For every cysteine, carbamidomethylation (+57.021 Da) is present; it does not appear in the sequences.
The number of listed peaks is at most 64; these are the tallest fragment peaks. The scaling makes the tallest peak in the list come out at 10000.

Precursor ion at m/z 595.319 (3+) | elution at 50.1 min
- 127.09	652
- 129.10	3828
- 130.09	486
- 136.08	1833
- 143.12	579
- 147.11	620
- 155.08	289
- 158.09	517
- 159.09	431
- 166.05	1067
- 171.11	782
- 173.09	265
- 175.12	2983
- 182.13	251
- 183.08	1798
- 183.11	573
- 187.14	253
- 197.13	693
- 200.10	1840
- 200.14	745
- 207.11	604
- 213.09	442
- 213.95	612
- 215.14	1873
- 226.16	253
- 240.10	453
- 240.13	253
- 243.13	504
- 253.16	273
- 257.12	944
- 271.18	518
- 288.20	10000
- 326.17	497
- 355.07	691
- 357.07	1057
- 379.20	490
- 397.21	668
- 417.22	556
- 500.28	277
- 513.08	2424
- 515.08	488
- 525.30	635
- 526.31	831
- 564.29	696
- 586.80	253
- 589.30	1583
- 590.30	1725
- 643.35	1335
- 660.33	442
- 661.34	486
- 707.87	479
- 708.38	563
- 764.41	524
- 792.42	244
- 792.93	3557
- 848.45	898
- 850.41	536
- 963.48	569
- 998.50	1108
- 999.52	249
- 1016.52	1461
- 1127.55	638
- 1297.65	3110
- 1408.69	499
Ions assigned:
  127.09 int PG-28
  136.08 immonium Y
  143.12 int GL-28
  155.08 int PG
  158.09 y1-17
  171.11 int GL
  175.12 y1
  183.08 b2-17
  200.10 b2
  213.09 int PD
  215.14 int LE-28
  240.10 b3-17
  243.13 int LE
  257.12 b3
  271.18 y2-17
  288.20 y2
  326.17 int PDI
  397.21 int APDI
  500.28 y4
  643.35 y11(2+)
  707.87 y12(2+)
  708.38 y12(2+) 13C
  764.41 y13(2+)
  792.93 y14(2+)
  998.50 y9-18
  1016.52 y9
Candidate peptides:
* AQGLELRPGYQAPDIR [very high]
PTMs: none
Elemental formula: C78H126N24O24
Monoisotopic mass: 1782.9377 Da
Share of listed intensity explained: 55%
Protein match: Wiskott-Aldrich syndrome protein family member (DPMN_050697, A0A9D4HNB3)
Taxon: Dreissena polymorpha
Measured neutral mass: 1782.935 Da
Order taken from the database: A1-Q2, L6-R7, P8-A12, P13-D14

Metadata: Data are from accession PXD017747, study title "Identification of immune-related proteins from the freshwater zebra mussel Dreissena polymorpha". Species of origin: Dreissena polymorpha. Cleaved with trypsin. The mass spectrometer was Q Exactive HF.